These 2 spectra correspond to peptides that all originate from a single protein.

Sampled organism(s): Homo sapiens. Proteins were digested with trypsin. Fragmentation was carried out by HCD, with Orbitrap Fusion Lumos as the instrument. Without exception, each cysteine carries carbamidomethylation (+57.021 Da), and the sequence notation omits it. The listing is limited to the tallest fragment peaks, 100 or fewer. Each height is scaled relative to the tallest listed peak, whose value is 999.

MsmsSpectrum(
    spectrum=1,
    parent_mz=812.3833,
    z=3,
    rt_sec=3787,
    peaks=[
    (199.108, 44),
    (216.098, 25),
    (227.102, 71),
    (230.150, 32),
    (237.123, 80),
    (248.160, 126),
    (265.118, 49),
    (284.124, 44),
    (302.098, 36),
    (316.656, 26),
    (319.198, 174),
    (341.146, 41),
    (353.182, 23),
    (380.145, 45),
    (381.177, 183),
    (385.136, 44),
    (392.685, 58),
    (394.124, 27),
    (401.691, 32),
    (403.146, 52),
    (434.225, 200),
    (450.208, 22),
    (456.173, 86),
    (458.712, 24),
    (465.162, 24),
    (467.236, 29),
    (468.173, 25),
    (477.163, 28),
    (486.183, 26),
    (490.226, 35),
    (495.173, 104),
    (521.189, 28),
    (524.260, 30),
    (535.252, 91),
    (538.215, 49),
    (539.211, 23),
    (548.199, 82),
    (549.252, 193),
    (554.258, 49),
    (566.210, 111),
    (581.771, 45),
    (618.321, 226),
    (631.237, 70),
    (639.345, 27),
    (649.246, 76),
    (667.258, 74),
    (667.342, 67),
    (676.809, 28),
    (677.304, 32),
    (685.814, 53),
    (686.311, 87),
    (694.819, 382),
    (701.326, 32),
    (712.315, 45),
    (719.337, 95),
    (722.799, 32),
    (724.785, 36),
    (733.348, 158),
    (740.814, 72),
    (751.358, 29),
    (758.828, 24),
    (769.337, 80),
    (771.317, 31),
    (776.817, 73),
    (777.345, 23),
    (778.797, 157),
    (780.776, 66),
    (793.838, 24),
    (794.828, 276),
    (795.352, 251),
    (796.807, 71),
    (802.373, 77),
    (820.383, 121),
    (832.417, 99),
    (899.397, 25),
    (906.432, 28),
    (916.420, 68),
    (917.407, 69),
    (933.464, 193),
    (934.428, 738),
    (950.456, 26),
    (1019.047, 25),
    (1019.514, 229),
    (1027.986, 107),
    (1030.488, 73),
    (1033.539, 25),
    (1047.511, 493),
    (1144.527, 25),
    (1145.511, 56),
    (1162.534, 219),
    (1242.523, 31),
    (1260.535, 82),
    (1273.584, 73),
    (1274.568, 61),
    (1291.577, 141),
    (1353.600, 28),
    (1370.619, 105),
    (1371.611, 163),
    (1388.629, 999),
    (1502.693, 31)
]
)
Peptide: PPGEPGPSTNIPENDTVDGREEK, probability 99%
Interpreted peaks: 618.321 = y5; 733.348 = y6; 832.417 = y7; 933.464 = y8; 467.236 = y8^2; 1162.534 = y10; 581.771 = y10^2; 1291.577 = y11; 1388.629 = y12; 694.819 = y12^2; 751.358 = y13^2; 1027.986 = y19^2; 381.177 = b4; 535.252 = b6; 719.337 = b8; 820.383 = b9; 934.428 = b10; 1047.511 = b11; 1144.527 = y10-H2O; 1145.511 = y10-NH3; 1371.611 = y12-NH3; 685.814 = y12-H2O^2; 686.311 = y12-NH3^2; 701.326 = b8-H2O; 802.373 = b9-H2O; 916.420 = b10-H2O; 917.407 = b10-NH3; 1030.488 = b11-NH3; 1370.619 = b14-NH3; 353.182 = a4; 906.432 = a10; 1019.514 = a11; 199.108 = int. EP-CO; 216.098 = int. TN; 227.102 = int. EP; 284.124 = int. PGE; 341.146 = int. PEN; 456.173 = int. PEND; 554.258 = int. PGPSTN

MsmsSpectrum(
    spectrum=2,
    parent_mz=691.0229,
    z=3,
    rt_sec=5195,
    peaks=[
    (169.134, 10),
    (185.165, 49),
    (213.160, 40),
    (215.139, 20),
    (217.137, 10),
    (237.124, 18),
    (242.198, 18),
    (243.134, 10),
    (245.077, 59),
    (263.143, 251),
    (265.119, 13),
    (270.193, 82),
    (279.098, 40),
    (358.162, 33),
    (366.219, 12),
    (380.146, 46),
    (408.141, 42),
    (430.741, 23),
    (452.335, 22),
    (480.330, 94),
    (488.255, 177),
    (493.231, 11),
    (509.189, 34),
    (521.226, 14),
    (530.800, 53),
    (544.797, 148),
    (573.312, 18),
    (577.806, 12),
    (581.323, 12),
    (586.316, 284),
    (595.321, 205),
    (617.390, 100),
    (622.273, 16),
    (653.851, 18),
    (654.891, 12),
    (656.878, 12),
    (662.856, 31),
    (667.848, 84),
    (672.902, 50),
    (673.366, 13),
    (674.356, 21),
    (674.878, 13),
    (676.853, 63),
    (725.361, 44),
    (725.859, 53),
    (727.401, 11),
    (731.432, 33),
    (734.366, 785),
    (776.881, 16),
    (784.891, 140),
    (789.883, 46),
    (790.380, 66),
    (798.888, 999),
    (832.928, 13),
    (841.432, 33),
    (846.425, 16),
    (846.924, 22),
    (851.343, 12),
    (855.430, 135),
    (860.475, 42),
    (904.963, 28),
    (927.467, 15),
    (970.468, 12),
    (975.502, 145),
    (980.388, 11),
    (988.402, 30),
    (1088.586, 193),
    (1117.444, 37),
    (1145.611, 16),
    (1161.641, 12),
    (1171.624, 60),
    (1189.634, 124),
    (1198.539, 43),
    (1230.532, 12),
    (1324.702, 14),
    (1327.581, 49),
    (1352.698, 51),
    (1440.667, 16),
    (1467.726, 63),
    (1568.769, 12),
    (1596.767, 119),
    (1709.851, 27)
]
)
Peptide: RIPIHNEDITYDELVLM, probability 99%
Interpreted peaks: 263.143 = y2; 270.193 = b2; 480.330 = b4; 617.390 = b5; 731.432 = b6; 366.219 = b6^2; 860.475 = b7; 430.741 = b7^2; 975.502 = b8; 488.255 = b8^2; 1088.586 = b9; 544.797 = b9^2; 1189.634 = b10; 595.321 = b10^2; 1352.698 = b11; 676.853 = b11^2; 1467.726 = b12; 734.366 = b12^2; 1596.767 = b13; 798.888 = b13^2; 1709.851 = b14; 855.430 = b14^2; 904.963 = b15^2; 1171.624 = b10-H2O; 667.848 = b11-H2O^2; 725.361 = b12-H2O^2; 725.859 = b12-NH3^2; 789.883 = b13-H2O^2; 790.380 = b13-NH3^2; 846.425 = b14-H2O^2; 846.924 = b14-NH3^2; 242.198 = a2; 452.335 = a4; 1161.641 = a10; 1324.702 = a11; 1568.769 = a13; 185.165 = int. LV-CO; 213.160 = int. LV; 215.139 = int. IT; 237.124 = int. TY-CO; 243.134 = int. EL; 245.077 = int. ED; 265.119 = int. TY; 279.098 = int. YD; 358.162 = int. EDI; 380.146 = int. TYD; 408.141 = int. YDE; 493.231 = int. DITY; 509.189 = int. TYDE; 521.226 = int. YDEL

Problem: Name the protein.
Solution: Protein TFG (TFG, Q92734).

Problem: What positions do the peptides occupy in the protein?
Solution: RIPIHNEDITYDELVLM (23-39), PPGEPGPSTNIPENDTVDGREEK (125-147).

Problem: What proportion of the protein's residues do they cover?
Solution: They cover 40 of 400 residues (10%).